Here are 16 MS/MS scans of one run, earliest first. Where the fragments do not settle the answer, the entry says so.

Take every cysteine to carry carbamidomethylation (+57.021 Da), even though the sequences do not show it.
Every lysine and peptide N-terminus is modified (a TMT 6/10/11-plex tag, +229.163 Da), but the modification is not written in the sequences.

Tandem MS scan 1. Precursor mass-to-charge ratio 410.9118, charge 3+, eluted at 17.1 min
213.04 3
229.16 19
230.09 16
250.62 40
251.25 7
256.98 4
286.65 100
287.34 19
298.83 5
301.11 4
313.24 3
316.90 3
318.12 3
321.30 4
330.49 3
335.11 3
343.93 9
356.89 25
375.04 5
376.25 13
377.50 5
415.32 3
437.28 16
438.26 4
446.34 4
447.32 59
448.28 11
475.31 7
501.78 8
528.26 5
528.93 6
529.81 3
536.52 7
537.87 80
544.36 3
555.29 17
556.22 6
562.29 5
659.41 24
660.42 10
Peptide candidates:
1) ARDPDAK [very likely]
PTMs: only the fixed ones
Species: Pelagomonas calceolata
Peak assignments: 376.25 -> y1, 447.32 -> y2, 562.29 -> y3, 659.41 -> y4, 301.11 -> b1, 229.16 -> b2^2, 286.65 -> b3^2, 555.29 -> b3-NH3, 448.28 -> y2+i, 556.22 -> b3-NH3+i, 660.42 -> y4+i

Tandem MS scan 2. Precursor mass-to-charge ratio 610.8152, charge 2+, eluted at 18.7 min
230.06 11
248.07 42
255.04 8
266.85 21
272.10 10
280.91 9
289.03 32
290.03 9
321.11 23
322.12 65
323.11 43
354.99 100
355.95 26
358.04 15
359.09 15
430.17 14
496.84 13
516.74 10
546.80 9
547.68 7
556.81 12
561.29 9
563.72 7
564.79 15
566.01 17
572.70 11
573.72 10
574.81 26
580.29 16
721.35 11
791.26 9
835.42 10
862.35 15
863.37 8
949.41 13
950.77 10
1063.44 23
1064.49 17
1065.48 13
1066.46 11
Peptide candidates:
1) EAYQNNPR [likely]
Peak assignments: 272.10 -> y2, 791.26 -> y6, 862.35 -> y7, 359.09 -> b1, 430.17 -> b2, 721.35 -> b4, 835.42 -> b5, 949.41 -> b6, 255.04 -> y2-NH3, 863.37 -> y7+i

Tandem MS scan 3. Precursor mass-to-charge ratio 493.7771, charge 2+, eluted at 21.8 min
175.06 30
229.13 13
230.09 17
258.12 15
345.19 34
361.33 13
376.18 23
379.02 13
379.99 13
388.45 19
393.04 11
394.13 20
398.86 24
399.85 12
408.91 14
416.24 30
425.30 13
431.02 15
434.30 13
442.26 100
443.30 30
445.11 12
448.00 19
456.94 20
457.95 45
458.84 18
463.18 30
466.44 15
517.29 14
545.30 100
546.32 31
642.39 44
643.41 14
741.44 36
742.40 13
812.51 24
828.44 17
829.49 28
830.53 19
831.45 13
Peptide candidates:
1) DAEPVAR [very likely]
PTMs: only the fixed ones
Peak assignments: 175.06 -> y1, 442.26 -> y4, 642.39 -> y6, 416.24 -> b2, 545.30 -> b3, 741.44 -> b5, 812.51 -> b6, 229.13 -> y2-NH3, 425.30 -> y4-NH3, 517.29 -> a3, 345.19 -> b1 or y3, 443.30 -> y4+i, 546.32 -> b3+i, 643.41 -> y6+i, 742.40 -> b5+i

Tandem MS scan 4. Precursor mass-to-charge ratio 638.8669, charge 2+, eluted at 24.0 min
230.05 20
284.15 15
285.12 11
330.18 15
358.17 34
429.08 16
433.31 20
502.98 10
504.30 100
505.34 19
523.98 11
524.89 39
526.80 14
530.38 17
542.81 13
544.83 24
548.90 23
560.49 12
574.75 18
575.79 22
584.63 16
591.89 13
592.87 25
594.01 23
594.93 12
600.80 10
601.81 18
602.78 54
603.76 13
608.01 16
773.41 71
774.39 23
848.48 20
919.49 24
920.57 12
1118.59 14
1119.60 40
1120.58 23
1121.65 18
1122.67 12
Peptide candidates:
1) QATQDAGK [likely]
Peak assignments: 433.31 -> y2, 504.30 -> y3, 848.48 -> y6, 919.49 -> y7, 358.17 -> b1, 530.38 -> b3, 773.41 -> b5, 330.18 -> a1, 505.34 -> y3+i, 774.39 -> b5+i, 920.57 -> y7+i

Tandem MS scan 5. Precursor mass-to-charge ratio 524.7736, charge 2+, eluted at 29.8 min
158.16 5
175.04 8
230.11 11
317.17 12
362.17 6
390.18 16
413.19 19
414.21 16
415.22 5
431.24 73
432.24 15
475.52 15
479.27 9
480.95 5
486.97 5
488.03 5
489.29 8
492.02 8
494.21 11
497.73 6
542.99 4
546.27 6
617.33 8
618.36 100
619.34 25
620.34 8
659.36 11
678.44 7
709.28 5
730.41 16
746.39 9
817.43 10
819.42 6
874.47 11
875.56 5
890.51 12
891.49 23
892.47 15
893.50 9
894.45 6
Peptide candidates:
1) CLDQAGR [very likely]
PTMs: only the fixed ones
Species: Pelagomonas calceolata
Peak assignments: 175.04 -> y1, 431.24 -> y4, 546.27 -> y5, 659.36 -> y6, 390.18 -> b1, 618.36 -> b3, 746.39 -> b4, 817.43 -> b5, 874.47 -> b6, 158.16 -> y1-NH3, 413.19 -> y4-H2O, 362.17 -> a1, 432.24 -> y4+i, 619.34 -> b3+i, 875.56 -> b6+i

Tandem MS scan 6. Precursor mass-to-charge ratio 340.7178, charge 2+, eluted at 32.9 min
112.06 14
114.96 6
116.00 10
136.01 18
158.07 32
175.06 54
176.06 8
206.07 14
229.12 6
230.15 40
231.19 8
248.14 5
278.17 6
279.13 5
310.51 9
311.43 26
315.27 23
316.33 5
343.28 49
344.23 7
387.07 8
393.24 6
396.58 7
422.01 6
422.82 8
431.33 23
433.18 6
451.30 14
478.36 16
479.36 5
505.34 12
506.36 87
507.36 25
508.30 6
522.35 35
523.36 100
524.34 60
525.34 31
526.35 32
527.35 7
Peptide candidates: no reliable match

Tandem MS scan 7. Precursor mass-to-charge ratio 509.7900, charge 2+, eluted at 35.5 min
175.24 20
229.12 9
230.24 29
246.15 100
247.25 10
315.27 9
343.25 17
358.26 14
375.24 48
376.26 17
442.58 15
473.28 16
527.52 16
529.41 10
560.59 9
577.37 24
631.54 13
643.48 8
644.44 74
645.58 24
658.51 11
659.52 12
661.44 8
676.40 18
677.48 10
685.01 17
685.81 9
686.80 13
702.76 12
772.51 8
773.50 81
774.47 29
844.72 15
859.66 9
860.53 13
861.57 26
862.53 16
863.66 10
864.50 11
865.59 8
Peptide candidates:
1) LVSDEAR [very likely]
PTMs: only the fixed ones
Peak assignments: 175.24 -> y1, 246.15 -> y2, 375.24 -> y3, 577.37 -> y5, 676.40 -> y6, 343.25 -> b1, 529.41 -> b3, 644.44 -> b4, 773.50 -> b5, 358.26 -> y3-NH3, 473.28 -> y4-NH3, 315.27 -> a1, 376.26 -> y3+i, 645.58 -> b4+i, 677.48 -> y6+i, 774.47 -> b5+i

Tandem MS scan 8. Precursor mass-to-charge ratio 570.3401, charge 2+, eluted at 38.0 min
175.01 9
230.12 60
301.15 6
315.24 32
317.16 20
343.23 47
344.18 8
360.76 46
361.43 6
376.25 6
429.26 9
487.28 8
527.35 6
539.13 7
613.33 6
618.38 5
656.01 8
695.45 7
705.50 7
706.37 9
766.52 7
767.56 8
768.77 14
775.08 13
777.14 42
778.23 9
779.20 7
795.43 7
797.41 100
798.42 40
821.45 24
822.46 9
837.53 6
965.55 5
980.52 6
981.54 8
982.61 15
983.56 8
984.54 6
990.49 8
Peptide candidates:
1) LPSPAAAQR [likely]
Peak assignments: 175.01 -> y1, 613.33 -> y6, 797.41 -> y8, 343.23 -> b1, 527.35 -> b3, 695.45 -> b5, 766.52 -> b6, 837.53 -> b7, 965.55 -> b8, 315.24 -> a1, 798.42 -> y8+i

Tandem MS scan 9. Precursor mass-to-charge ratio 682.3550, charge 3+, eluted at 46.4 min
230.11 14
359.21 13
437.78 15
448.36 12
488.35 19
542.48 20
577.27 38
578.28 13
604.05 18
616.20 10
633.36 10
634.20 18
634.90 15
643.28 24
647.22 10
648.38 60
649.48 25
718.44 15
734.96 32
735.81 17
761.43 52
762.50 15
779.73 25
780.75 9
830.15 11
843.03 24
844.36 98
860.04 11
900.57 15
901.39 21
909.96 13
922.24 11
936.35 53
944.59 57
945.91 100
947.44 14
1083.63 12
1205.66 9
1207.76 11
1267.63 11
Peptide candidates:
1) MSEAIPSPERTEELAR [near certain]
PTMs: only the fixed ones
Peak assignments: 359.21 -> y3, 488.35 -> y4, 718.44 -> y6, 437.78 -> y7^2, 643.28 -> y11^2, 734.96 -> y13^2, 843.03 -> y15^2, 448.36 -> b2, 577.27 -> b3, 648.38 -> b4, 761.43 -> b5, 779.73 -> b12^2, 844.36 -> b13^2, 900.57 -> b14^2, 936.35 -> b15^2, 1083.63 -> y9-NH3, 578.28 -> b3+i, 649.48 -> b4+i, 762.50 -> b5+i

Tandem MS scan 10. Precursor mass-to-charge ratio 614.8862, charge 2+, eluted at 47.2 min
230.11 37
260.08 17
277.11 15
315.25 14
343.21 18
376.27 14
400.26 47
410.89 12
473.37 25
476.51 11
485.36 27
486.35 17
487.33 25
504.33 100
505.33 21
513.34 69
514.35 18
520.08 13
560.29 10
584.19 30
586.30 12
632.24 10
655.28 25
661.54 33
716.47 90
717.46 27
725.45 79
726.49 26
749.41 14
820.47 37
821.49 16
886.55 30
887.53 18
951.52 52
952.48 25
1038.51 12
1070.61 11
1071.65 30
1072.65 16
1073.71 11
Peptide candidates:
1) IGLPDQK [likely]
Peak assignments: 376.27 -> y1, 504.33 -> y2, 716.47 -> y4, 886.55 -> y6, 343.21 -> b1, 400.26 -> b2, 513.34 -> b3, 725.45 -> b5, 487.33 -> y2-NH3, 315.25 -> a1, 485.36 -> a3, 505.33 -> y2+i, 514.35 -> b3+i, 717.46 -> y4+i, 726.49 -> b5+i, 887.53 -> y6+i

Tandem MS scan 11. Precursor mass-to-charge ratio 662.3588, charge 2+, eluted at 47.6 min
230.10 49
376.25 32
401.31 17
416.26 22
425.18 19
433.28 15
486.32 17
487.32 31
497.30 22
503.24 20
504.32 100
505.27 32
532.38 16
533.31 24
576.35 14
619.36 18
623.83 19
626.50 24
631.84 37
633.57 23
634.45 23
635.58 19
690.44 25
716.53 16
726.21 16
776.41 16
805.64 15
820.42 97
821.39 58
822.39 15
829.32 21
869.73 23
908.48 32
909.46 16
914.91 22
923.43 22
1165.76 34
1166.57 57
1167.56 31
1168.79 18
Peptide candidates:
1) WSMADQK [very likely]
PTMs: only the fixed ones
Species: Pelagomonas calceolata
Peak assignments: 376.25 -> y1, 504.32 -> y2, 619.36 -> y3, 690.44 -> y4, 908.48 -> y6, 416.26 -> b1, 503.24 -> b2, 634.45 -> b3, 820.42 -> b5, 486.32 -> y2-H2O, 487.32 -> y2-NH3, 505.27 -> y2+i, 909.46 -> y6+i

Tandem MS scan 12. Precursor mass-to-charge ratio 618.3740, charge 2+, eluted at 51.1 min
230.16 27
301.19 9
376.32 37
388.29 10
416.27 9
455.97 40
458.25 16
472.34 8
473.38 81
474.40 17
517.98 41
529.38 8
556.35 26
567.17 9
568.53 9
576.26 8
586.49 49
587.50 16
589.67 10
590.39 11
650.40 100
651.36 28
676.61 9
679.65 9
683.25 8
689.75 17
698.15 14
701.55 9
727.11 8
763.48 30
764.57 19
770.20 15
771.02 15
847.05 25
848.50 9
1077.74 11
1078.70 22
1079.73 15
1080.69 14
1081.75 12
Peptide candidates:
1) ASFDIPK [very likely]
PTMs: only the fixed ones
Peak assignments: 376.32 -> y1, 473.38 -> y2, 586.49 -> y3, 701.55 -> y4, 848.50 -> y5, 301.19 -> b1, 388.29 -> b2, 650.40 -> b4, 763.48 -> b5, 568.53 -> y3-H2O, 474.40 -> y2+i, 587.50 -> y3+i, 651.36 -> b4+i, 764.57 -> b5+i

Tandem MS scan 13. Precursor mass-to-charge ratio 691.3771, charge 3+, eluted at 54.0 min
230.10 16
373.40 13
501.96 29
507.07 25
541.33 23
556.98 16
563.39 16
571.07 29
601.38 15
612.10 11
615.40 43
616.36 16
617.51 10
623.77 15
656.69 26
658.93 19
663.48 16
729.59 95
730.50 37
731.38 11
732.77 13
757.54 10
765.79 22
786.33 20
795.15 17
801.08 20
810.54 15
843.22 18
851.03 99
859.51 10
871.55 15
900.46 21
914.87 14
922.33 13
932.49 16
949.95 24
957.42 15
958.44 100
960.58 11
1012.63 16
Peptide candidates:
1) AQLRELAESDDLEVVR [very likely]
PTMs: only the fixed ones
Species: Pelagomonas calceolata
Peak assignments: 373.40 -> y3, 615.40 -> y5, 932.49 -> y8, 623.77 -> y11^2, 765.79 -> y13^2, 571.07 -> b8^2, 729.59 -> b11^2, 786.33 -> b12^2, 900.46 -> b14^2, 949.95 -> b15^2, 810.54 -> b5-NH3, 616.36 -> y5+i

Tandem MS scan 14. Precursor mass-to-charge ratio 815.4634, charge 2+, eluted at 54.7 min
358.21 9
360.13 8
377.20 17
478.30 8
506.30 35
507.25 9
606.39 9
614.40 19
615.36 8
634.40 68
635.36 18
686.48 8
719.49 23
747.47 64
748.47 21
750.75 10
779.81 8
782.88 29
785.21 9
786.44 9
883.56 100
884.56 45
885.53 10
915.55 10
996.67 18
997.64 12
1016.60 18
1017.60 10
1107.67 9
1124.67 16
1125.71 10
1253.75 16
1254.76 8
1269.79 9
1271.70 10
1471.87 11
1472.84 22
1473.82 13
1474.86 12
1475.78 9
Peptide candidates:
1) FEQLPATPATLGR [near certain]
PTMs: only the fixed ones
Species: Pelagomonas calceolata
Peak assignments: 614.40 -> y6, 358.21 -> y7^2, 786.44 -> y8, 883.56 -> y9, 996.67 -> y10, 1124.67 -> y11, 1253.75 -> y12, 377.20 -> b1, 506.30 -> b2, 634.40 -> b3, 747.47 -> b4, 915.55 -> b6, 1016.60 -> b7, 1107.67 -> y11-NH3, 478.30 -> a2, 606.39 -> a3, 719.49 -> a4, 507.25 -> b2+i, 615.36 -> y6+i, 635.36 -> b3+i, 748.47 -> b4+i, 884.56 -> y9+i, 997.64 -> y10+i, 1017.60 -> b7+i, 1125.71 -> y11+i, 1254.76 -> y12+i

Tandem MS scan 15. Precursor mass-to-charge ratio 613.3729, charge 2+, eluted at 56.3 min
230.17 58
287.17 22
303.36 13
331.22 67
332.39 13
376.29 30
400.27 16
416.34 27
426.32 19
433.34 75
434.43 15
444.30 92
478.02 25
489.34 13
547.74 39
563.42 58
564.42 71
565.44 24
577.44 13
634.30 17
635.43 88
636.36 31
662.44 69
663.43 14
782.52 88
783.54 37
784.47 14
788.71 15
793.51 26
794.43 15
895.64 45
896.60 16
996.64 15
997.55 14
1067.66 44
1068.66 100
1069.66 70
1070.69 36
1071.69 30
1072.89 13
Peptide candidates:
1) TLFAMGK [very likely]
PTMs: only the fixed ones
Species: Pelagomonas calceolata
Peak assignments: 376.29 -> y1, 433.34 -> y2, 564.42 -> y3, 635.43 -> y4, 782.52 -> y5, 895.64 -> y6, 331.22 -> b1, 444.30 -> b2, 662.44 -> b4, 793.51 -> b5, 426.32 -> b2-H2O, 303.36 -> a1, 563.42 -> a3, 416.34 -> a2 or y2-NH3, 434.43 -> y2+i, 565.44 -> y3+i, 636.36 -> y4+i, 663.43 -> b4+i, 783.54 -> y5+i, 794.43 -> b5+i, 896.60 -> y6+i

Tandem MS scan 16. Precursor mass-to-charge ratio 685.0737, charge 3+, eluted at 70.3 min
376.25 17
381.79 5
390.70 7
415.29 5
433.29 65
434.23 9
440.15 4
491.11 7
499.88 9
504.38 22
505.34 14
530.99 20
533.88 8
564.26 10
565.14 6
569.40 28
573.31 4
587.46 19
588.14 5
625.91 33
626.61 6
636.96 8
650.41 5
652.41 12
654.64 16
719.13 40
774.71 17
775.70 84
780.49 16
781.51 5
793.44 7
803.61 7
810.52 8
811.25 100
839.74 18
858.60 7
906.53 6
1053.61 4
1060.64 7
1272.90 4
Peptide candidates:
1) VGPALGAEAAALGELAGK [very likely]
PTMs: only the fixed ones
Species: Pelagomonas calceolata
Peak assignments: 376.25 -> y1, 433.29 -> y2, 504.38 -> y3, 803.61 -> y6, 533.88 -> b10^2, 569.40 -> b11^2, 625.91 -> b12^2, 654.64 -> b13^2, 719.13 -> b14^2, 775.70 -> b15^2, 811.25 -> b16^2, 839.74 -> b17^2, 415.29 -> y2-H2O, 906.53 -> b8-H2O, 434.23 -> y2+i

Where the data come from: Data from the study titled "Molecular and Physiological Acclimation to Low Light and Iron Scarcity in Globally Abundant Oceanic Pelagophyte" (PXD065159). Biological source: Pelagomonas calceolata. The study examines how the marine pelagophyte Pelagomonas calceolata acclimates to combined iron and light limitation. Cultures grown at high or low light and iron replete, deplete, or iron-resupplied were sampled at day and night for TMT-labelled proteomics, pooled into five TMT 10-plex sets with internal reference channels and fractionated by high-pH chromatography. Sample conditions: strain: CCMP1756; material: cells; medium: Aquil synthetic seawater; mixed conditions: iron replete, deplete and resupply at high and low light, day and night, plus pooled reference; fraction: 3. The peptides result from digestion with trypsin. Setup: LTQ Orbitrap Velos, CID. Low-resolution MS/MS; allow 0.5 m/z on fragment masses.